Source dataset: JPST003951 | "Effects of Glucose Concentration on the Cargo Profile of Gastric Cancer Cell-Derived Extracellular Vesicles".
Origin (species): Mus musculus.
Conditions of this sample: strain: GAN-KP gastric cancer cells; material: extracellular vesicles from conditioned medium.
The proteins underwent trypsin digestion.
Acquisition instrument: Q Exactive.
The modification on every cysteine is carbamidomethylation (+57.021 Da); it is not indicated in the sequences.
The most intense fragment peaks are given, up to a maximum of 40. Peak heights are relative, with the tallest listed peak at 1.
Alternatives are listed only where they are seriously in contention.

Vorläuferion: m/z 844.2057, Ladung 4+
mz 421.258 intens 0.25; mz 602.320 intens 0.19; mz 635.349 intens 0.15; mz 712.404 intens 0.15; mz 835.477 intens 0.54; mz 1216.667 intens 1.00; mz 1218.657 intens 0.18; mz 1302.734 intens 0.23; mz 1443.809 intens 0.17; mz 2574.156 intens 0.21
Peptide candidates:
- MLPQPYLLDPSITLGQYVQPQGVTVVDFVR (prob. 60%)
Precursor neutral mass: 3372.794 Da
Peaks accounted for: 421.258 [y3], 602.320 [internal-PYLLD], 635.349 [y5], 712.404 [internal-PQPYLL], 835.477 [y7], 1216.667 [y11], 1443.809 [y13]